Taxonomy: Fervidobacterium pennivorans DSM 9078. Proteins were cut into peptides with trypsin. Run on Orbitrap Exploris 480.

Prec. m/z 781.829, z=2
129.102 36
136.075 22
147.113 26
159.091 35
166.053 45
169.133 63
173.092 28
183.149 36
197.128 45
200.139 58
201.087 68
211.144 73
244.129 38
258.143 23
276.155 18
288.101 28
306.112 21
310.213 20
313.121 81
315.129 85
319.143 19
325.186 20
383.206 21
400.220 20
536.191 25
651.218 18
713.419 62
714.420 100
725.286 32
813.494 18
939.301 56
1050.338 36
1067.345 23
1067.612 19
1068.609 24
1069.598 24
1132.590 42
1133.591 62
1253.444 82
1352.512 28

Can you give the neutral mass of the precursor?
1561.643 Da = 2 × (m/z − 1.00728).

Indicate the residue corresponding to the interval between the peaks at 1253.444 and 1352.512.
Gap 99.068: valine (V), residue mass 99.068.

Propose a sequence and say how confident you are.
IPVWQC(cam)QDC(cam)GHY
How sure: 99%

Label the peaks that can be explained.
m/z 136.075: Imm-Y
m/z 159.091: Imm-W
m/z 183.149: a2
m/z 211.144: b2
m/z 310.213: b3
m/z 319.143: y2
m/z 383.206: internal PVW
m/z 536.191: y4
m/z 651.218: y5
m/z 725.286: y11^2
m/z 939.301: y7
m/z 1050.338: y8-NH3
m/z 1253.444: y9
m/z 1352.512: y10

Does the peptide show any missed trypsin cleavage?
No site was missed.

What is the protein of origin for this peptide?
Valine--tRNA ligase (valS, H9UBI1), residues 410 to 421.